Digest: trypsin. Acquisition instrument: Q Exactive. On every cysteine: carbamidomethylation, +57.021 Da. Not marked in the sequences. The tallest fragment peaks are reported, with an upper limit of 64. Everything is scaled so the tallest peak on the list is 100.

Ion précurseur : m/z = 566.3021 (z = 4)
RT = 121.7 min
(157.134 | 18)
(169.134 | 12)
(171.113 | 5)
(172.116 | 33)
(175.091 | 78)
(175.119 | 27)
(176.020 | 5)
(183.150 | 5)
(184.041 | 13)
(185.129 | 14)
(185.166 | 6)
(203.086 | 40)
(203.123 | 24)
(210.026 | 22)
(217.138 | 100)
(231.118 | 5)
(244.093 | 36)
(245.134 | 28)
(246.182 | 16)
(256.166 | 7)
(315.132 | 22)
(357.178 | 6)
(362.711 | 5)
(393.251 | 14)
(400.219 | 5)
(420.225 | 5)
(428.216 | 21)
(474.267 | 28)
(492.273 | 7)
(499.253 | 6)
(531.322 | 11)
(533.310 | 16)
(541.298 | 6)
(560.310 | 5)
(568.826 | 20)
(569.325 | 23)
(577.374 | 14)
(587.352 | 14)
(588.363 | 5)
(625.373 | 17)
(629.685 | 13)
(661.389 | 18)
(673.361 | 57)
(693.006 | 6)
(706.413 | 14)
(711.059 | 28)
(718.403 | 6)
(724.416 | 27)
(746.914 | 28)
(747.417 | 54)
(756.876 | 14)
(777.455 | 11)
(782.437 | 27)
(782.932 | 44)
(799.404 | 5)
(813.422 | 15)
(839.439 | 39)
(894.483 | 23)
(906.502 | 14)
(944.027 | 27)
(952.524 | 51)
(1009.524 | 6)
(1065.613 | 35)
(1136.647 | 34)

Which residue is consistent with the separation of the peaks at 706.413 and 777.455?
The distance between the peaks is 71.042, which fits the residue mass of alanine (A), 71.037.

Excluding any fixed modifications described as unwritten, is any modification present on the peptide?
No reportable modification.

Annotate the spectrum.
246.182 y2
393.251 y3
577.374 y5
706.413 y6
777.455 y7
906.502 y8
894.483 y15++
944.027 y16++
629.685 y16+++
1009.524 y17++
673.361 y17+++
711.059 y18+++
245.134 b2
952.524 b8-H2O
541.298 b9-NH3++
217.138 a2

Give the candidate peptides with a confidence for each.
MLMVLRPEKEEEAEAIFVK (high)

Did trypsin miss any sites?
Count: 1. Location: after K9.

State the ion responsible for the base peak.
m/z 217.138 is assigned as a2, that is, the first 2 residues (ML), charge 1+, minus CO.

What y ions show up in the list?
y2, y3, y5, y6, y7, y8, y15, y16, y17 and y18.

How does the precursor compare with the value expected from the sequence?
The error is -0.3 ppm relative to the theoretical m/z of 566.3023.